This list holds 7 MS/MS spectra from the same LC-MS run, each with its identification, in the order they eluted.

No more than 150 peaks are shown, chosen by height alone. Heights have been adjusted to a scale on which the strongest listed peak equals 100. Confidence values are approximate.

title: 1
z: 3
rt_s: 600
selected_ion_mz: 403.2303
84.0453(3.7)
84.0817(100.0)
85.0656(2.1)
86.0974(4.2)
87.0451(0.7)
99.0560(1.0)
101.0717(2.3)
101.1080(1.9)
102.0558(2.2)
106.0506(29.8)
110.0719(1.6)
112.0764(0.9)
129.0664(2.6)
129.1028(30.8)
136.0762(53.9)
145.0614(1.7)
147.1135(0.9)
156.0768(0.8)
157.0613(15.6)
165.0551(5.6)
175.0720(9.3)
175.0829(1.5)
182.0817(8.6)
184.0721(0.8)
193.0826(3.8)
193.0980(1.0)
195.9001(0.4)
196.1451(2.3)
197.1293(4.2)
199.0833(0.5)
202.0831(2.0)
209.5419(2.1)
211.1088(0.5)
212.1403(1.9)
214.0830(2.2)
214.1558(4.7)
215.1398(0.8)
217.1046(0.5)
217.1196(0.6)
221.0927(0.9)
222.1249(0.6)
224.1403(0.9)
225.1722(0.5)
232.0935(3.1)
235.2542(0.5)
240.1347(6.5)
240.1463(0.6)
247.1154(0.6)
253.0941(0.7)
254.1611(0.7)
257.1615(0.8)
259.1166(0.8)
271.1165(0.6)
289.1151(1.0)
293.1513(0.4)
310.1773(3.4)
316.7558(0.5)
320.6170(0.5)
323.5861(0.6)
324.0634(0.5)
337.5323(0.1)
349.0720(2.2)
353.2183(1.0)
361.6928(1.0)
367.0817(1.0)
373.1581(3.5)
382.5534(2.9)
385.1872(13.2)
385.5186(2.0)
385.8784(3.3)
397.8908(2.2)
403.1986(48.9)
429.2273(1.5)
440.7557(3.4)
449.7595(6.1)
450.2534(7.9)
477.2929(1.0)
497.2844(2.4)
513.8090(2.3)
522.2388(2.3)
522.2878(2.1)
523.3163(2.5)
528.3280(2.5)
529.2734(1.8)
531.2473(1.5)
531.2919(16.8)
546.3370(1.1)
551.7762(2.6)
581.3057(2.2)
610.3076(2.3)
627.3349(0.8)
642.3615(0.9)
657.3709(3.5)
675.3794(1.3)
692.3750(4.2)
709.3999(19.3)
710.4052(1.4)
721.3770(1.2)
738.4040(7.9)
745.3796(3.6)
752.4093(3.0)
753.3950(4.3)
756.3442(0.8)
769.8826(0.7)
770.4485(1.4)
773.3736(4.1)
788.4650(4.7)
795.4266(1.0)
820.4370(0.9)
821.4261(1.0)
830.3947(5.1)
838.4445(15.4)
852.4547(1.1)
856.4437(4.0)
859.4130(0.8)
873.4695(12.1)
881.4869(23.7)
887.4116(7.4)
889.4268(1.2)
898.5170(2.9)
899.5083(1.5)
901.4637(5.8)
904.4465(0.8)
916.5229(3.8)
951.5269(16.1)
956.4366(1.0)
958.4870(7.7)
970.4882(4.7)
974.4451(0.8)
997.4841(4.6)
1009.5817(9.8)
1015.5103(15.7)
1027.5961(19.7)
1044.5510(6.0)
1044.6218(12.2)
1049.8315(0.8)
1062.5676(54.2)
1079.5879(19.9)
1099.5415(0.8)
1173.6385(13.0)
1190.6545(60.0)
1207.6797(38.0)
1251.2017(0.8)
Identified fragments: imm. K-NH3 (84.0817); y8-NH3 (1062.5676); imm. Y (136.0762); p (1207.6797); b7-NH3 (881.4869); y8 (1079.5879); y5 (709.3999); y8-H2O++ (531.2919); y7 (951.5269); y6 (838.4445); b8-NH3 (1009.5817); y1 (182.0817); b2-NH3 (240.1347); b7++ (449.7595); y5-NH3 (692.3750); imm. L/I (86.0974); imm. E-H2O (84.0453); y2 (310.1773); b7-H2O++ (440.7557); b7 (898.5170); int KRDK (528.3280); b8++ (513.8090); imm. Q (101.0717); imm. E (102.0558); y4 (581.3057); a1 (101.1080); int EKRD (529.2734); y5 isotope (710.4052); b3-NH3 (353.2183); y6-H2O (820.4370); b2 (257.1615); y2-NH3 (293.1513)
Possible sequences:
  KQIEKRDKY - confident

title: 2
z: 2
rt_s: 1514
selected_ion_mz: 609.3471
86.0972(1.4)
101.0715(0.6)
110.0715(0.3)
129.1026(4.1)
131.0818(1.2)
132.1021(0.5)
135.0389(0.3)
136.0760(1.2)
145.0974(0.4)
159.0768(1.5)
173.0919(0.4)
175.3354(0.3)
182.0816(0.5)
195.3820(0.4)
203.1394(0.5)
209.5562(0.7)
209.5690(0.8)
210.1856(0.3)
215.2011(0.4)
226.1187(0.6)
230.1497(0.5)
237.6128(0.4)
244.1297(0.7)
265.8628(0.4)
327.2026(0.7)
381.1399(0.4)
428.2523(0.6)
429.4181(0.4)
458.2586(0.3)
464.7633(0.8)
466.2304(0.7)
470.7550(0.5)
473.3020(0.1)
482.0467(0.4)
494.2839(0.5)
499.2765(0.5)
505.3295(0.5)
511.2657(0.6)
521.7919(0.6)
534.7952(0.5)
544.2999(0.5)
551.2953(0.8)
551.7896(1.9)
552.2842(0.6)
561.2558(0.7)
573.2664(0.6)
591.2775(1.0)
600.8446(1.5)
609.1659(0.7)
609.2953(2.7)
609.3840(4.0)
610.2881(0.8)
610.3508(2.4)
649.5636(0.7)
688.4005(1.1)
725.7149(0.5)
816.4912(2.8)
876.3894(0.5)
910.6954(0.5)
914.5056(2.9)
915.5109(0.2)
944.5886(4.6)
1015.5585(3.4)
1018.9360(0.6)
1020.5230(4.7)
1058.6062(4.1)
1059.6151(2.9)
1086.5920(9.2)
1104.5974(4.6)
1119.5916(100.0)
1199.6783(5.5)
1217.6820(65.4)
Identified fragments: p (1217.6820); b10 (1086.5920); y8 (944.5886); b9 (1015.5585); b8 (914.5056); y7 (816.4912); b2 (159.0768); imm. L/I (86.0972); a2 (131.0818); y6 (688.4005); b9-H2O++ (499.2765); y1 (132.1021); y2 (203.1394); b10-H2O++ (534.7952); b8 isotope (915.5109)
Possible sequences:
  SADKKRVETAL - fairly confident

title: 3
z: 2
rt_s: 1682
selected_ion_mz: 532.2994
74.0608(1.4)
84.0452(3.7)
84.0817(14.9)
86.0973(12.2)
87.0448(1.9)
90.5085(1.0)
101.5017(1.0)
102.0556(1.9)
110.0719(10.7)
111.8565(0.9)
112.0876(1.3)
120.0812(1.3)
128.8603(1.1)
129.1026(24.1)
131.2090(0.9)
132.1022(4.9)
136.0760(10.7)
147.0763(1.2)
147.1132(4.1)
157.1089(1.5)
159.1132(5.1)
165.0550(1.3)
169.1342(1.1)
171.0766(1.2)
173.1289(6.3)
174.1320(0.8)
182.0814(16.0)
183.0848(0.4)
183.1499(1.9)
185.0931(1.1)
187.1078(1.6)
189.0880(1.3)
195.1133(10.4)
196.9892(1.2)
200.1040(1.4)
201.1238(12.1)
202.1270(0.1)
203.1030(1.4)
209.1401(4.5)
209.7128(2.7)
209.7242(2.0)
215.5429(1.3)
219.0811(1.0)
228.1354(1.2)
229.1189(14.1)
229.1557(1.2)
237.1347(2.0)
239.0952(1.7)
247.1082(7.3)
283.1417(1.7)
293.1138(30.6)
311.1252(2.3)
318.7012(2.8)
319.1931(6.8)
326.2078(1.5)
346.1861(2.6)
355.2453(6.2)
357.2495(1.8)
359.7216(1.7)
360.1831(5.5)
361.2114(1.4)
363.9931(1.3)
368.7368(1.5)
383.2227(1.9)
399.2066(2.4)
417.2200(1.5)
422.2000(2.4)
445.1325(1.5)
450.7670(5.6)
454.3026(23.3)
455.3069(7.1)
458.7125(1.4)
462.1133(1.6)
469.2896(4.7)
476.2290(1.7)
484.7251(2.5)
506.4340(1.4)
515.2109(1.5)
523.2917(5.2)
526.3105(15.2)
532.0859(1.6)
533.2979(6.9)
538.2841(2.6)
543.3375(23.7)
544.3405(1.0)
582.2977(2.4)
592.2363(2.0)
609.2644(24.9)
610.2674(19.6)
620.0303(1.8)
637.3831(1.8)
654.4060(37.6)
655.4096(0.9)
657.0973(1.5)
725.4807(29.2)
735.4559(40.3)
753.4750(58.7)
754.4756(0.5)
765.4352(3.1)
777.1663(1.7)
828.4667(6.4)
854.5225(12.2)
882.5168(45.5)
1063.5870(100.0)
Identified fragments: p (1063.5870); b7 (753.4750); b8 (882.5168); b6 (654.4060); y2-H2O (293.1138); a7 (725.4807); y1 (182.0814); b5 (526.3105); imm. K-NH3 (84.0817); a8 (854.5225); imm. Y (136.0760); b6-NH3++ (319.1931); b3 (355.2453); p-H2O++ (523.2917); b4 (469.2896); imm. E-H2O (84.0452); b6-H2O++ (318.7012); y4 (538.2841); y2 (311.1252); imm. E (102.0556); b6-NH3 (637.3831); imm. R-NH3 (112.0876); b6 isotope (655.4096); b7 isotope (754.4756); y1 isotope (183.0848)
Possible sequences:
  RVVNGKVEY - confident

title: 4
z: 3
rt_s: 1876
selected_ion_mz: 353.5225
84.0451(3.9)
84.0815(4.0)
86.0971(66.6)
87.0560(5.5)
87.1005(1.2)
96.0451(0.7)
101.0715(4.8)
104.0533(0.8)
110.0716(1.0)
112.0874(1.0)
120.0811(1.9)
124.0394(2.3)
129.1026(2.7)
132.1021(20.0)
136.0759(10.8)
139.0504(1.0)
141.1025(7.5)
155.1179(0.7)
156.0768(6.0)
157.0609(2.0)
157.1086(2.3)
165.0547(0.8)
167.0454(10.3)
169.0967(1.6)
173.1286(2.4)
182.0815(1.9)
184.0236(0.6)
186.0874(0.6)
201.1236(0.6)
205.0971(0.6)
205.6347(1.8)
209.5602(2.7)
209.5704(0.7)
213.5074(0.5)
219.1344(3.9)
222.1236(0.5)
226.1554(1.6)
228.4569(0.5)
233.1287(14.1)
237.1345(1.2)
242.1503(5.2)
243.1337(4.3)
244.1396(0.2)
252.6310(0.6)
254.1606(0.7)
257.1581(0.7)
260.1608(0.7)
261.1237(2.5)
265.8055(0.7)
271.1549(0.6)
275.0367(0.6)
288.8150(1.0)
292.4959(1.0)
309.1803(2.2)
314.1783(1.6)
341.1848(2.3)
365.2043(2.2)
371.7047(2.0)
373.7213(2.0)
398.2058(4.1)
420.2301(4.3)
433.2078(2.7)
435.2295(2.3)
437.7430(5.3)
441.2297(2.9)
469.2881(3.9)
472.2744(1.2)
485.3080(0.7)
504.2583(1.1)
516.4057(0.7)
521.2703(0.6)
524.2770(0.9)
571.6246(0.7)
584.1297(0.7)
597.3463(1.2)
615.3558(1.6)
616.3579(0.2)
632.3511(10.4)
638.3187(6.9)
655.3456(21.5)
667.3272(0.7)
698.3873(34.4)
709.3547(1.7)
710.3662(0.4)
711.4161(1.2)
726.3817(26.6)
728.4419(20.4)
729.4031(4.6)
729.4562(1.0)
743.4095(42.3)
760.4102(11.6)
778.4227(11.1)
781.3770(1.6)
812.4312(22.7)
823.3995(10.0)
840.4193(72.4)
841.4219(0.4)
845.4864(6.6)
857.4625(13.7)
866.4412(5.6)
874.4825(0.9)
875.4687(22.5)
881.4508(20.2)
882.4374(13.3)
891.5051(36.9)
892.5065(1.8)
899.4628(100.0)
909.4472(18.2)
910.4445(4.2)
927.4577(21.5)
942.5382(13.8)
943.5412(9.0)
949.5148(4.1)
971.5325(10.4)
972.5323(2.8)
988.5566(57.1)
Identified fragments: a8 (899.4628); b7 (840.4193); imm. L/I (86.0971); a6 (698.3873); b6 (726.3817); a7 (812.4312); b5 (655.3456); b8 (927.4577); y1 (132.1021); b8-H2O (909.4472); b7-NH3 (823.3995); b5-NH3 (638.3187); imm. N (87.0560); b8-H2O isotope (910.4445); y2 (219.1344); b3++ (205.6347); b6-NH3 (709.3547); b2-NH3 (237.1345); imm. L/I isotope (87.1005); imm. R-NH3 (112.0874); b4-NH3 (524.2770); imm. M (104.0533); b2 (254.1606); y2-H2O (201.1236); b4++ (271.1549); b7 isotope (841.4219)
Possible sequences:
  RPRMNANSL - confident
Another precursor seems to contribute: APYSRPKQL/3 at m/z 353.87, with b2 (169.0967); y2 (260.1608); y4 (485.3080); y6 (728.4419); y7 (891.5051); y8 (988.5566)

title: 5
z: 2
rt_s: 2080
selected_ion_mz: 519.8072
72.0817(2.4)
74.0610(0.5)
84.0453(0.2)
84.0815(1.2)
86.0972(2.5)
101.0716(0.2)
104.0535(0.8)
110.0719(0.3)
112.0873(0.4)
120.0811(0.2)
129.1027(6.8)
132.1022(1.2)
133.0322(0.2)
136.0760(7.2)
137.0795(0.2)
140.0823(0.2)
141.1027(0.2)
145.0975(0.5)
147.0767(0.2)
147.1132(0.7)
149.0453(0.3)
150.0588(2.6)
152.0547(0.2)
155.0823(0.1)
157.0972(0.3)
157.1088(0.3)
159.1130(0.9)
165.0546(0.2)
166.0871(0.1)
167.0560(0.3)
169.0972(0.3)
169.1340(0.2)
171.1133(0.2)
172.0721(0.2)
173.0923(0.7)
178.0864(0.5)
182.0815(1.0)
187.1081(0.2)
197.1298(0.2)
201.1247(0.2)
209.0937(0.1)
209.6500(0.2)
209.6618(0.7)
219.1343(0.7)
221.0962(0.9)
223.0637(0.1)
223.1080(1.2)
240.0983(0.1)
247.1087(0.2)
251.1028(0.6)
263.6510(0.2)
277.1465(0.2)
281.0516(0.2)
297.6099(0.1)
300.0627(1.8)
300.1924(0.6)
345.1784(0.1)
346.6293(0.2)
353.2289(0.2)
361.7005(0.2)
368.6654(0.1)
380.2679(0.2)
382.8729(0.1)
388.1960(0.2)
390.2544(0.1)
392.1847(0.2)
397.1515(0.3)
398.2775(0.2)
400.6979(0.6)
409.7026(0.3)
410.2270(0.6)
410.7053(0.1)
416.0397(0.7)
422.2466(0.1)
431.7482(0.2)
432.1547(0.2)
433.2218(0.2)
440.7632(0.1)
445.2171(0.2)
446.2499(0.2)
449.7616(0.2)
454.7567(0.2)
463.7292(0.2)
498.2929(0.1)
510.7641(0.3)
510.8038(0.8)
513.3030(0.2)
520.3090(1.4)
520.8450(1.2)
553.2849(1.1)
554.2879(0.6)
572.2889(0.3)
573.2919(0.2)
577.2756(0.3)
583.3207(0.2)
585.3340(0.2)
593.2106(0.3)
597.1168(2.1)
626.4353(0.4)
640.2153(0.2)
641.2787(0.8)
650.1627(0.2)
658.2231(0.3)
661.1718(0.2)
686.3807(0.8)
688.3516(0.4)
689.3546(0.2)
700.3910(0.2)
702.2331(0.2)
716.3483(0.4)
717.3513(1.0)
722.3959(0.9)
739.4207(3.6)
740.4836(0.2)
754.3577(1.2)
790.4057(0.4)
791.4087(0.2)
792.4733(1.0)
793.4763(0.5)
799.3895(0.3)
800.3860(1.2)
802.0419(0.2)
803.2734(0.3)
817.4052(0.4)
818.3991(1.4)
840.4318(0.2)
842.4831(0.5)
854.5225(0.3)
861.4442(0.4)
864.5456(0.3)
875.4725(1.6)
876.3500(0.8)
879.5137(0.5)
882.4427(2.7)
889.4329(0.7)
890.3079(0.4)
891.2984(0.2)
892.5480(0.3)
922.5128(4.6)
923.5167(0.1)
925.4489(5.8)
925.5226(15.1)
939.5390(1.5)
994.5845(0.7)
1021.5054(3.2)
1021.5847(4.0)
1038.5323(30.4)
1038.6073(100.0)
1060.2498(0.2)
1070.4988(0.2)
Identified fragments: p (1038.6073); y8-NH3 (922.5128); b6 (739.4207); imm. L/I (86.0972); imm. V (72.0817); y8 (939.5390); y1 (132.1022); b6-NH3 (722.3959); p-H2O++ (510.8038); y6 (686.3807); y3 (300.1924); b7-NH3++ (410.2270); imm. T (74.0610); y7 (842.4831); imm. R-NH3 (112.0873); y5 (585.3340); b6-NH3++ (361.7005); b5 (583.3207); a2 (169.1340); imm. E-H2O (84.0453); b2 (197.1298); b3 (353.2289); y8-NH3 isotope (923.5167)
Possible sequences:
  VPRTERPAL - fairly confident

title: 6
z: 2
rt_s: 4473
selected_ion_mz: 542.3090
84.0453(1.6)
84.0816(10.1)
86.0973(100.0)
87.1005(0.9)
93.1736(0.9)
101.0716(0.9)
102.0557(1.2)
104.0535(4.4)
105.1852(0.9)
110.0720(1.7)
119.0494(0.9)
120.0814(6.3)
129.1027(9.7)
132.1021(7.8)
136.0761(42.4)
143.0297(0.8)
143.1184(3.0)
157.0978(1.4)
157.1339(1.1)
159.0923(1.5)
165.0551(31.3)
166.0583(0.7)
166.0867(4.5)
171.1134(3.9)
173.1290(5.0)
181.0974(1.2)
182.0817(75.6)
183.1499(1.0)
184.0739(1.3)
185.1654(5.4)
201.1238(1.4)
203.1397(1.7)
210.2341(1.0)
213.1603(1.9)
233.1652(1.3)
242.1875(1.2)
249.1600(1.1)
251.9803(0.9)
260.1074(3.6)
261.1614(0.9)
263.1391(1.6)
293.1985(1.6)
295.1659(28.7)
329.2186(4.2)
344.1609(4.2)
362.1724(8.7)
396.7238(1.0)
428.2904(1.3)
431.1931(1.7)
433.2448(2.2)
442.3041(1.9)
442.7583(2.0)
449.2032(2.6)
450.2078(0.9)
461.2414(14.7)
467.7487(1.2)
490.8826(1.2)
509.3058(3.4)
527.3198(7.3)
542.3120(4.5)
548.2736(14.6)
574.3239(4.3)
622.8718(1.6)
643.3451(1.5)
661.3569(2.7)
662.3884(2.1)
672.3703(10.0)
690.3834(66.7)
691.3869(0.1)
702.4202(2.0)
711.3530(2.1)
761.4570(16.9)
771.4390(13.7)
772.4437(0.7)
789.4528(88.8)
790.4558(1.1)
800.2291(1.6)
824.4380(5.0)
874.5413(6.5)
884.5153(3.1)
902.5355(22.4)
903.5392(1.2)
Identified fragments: imm. L/I (86.0973); b7 (789.4528); y1 (182.0817); b6 (690.3834); imm. Y (136.0761); y2 (295.1659); b8 (902.5355); a7 (761.4570); int PTYV (461.2414); b7-H2O (771.4390); imm. K-NH3 (84.0816); b6-H2O (672.3703); int PTY (362.1724); b5 (527.3198); a8 (874.5413); int VL-CO (185.1654); int LS-CO (173.1290); p++ (542.3120); int PTYVL (574.3239); b3 (329.2186); int PTY-H2O (344.1609); b5-H2O (509.3058); int SPTY (449.2032); a6 (662.3884); int VL (213.1603); int YV (263.1391); int LS (201.1238); b8 isotope (903.5392); b2 (242.1875); b7 isotope (790.4558); int SPTY isotope (450.2078); imm. L/I isotope (87.1005); b7-H2O isotope (772.4437); b6 isotope (691.3869)
Possible sequences:
  KLSPTYVLY - confident

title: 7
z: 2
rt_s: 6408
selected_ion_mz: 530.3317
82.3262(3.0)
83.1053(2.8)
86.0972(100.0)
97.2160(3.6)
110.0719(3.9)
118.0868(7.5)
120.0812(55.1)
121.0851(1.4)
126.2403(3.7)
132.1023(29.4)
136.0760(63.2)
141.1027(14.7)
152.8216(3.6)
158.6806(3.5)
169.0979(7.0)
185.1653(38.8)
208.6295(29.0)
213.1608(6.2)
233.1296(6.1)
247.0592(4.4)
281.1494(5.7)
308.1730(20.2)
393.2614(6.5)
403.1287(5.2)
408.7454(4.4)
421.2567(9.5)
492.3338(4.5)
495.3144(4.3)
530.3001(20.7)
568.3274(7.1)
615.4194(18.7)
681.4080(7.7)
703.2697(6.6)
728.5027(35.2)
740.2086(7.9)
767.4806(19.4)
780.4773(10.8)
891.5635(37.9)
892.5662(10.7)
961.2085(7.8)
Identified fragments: imm. L/I (86.0972); imm. Y (136.0760); y7 (891.5635); y6 (728.5027); y1 (132.1023); y5 (615.4194); a2 (141.1027); y7 isotope (892.5662); b2 (169.0979)
Possible sequences:
  APYLLRTLL - confident

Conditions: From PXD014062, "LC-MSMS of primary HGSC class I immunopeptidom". Species of origin: Homo sapiens. Experimental condition: material: ovarian tumor tissue; clinical group: high-grade serous ovarian carcinoma; extract: MHC class I immunoprecipitated peptides (W6/32). The experiment did not involve protease digestion of the sample. What were the spectra measured on? Q Exactive HF.